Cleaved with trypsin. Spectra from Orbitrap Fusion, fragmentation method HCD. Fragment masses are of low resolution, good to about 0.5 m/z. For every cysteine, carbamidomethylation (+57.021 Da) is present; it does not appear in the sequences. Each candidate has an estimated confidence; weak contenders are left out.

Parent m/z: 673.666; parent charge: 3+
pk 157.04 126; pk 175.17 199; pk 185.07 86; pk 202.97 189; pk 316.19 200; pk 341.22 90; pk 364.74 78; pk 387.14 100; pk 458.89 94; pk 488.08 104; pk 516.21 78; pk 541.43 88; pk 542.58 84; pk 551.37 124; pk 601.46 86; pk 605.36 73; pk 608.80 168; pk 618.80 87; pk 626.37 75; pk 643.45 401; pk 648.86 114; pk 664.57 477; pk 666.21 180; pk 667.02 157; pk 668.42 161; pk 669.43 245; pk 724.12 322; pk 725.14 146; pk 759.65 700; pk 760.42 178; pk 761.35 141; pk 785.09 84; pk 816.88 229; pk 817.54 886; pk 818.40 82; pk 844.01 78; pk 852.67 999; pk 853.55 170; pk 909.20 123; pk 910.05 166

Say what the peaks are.
175.17 y1 +R
488.08 y9^2
608.80 y11^2 +LE
666.21 y12^2 +D
724.12 y13^2 +D
759.65 y14^2 +A
852.67 y16^2 +AD
909.20 y17^2 +L
202.97 b2 +SD
316.19 b3 +L
387.14 b4 +A
458.89 b9^2
157.04 y1-H2O
541.43 y5-NH3
185.07 b2-H2O

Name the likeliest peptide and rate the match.
  SDLADADDLETLMAGIGRR [99%]

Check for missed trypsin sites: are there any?
1 found, after R18.

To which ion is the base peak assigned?
mz=852.67; ion=y16^2; description=the last 16 residues (ADADDLETLMAGIGRR), charge 2+

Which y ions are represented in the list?
y1, y9, y11, y12, y13, y14, y16 and y17.

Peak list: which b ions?
b2, b3, b4 and b9.